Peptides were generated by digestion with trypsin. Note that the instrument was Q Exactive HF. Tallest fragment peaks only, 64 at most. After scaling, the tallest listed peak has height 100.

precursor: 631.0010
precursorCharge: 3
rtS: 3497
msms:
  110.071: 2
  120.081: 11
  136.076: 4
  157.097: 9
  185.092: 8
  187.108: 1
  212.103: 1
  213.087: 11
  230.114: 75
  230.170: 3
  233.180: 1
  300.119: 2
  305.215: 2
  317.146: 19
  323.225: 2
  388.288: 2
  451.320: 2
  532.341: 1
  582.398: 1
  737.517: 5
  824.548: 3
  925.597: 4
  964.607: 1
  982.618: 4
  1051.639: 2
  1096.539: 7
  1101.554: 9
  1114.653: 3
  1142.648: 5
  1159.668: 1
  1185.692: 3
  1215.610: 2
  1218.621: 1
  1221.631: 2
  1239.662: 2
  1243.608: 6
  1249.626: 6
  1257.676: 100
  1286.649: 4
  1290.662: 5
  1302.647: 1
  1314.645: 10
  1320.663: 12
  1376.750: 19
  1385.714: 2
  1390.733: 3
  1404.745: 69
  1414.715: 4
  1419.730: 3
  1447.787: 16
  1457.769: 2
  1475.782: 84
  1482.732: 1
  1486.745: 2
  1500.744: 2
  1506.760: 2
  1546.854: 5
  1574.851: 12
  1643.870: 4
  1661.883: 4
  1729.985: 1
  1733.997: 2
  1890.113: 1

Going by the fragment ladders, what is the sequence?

The precursor m/z of 631.0010 at charge 3+ translates to a neutral mass of 1889.981 Da.

b series (read from the N-terminus; start 1.007, a proton):
b1 737.517: +736.510 = K(+304.21) with the terminal +304.21
b2 824.548: +87.031 = S
b3 925.597: +101.049 = T
b4 982.618: +57.021 = G
b5 1142.648: +160.030 = C(+57.02)
b6 1257.676: +115.028 = D
b7 1404.745: +147.069 = F
b8 1475.782: +71.037 = A
b9 1574.851: +99.069 = V
b10 1661.883: +87.032 = S
From: last b ion; to: whole peptide (MH+ - H2O); difference: 211.09 = maybe N + P; order not shown

Combined: (+304.21)-K(+304.21)STGC(+57.02)DFAVS(211.09 Da). These steps give only the mass of each gap.

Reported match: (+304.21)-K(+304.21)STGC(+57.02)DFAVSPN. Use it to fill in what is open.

PN weighs 211.096, for the gap of 211.09.
Calculated mass 1889.980 Da; observed 1889.981 Da.

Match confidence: almost certain
Peaks accounted for: 230.11 y2 +PN, 317.15 y3 +S, 737.52 b1 +(+304.21)-K(+304.21), 824.55 b2 +S, 925.60 b3 +T, 982.62 b4 +G, 1142.65 b5 +C(+57.02), 1257.68 b6 +D, 1404.75 b7 +F, 1475.78 b8 +A, 1574.85 b9 +V, 1661.88 b10 +S, 212.10 y2-18, 213.09 y2-17, 300.12 y3-17, 964.61 b4-18, 1239.66 b6-18, 1457.77 b8-18, 1643.87 b10-18, 1114.65 a5, 1376.75 a7, 1447.79 a8, 1546.85 a9, 157.10 internal SP-28, 185.09 internal SP, 187.11 internal VS, 120.08 imm(F), 305.22 whole tag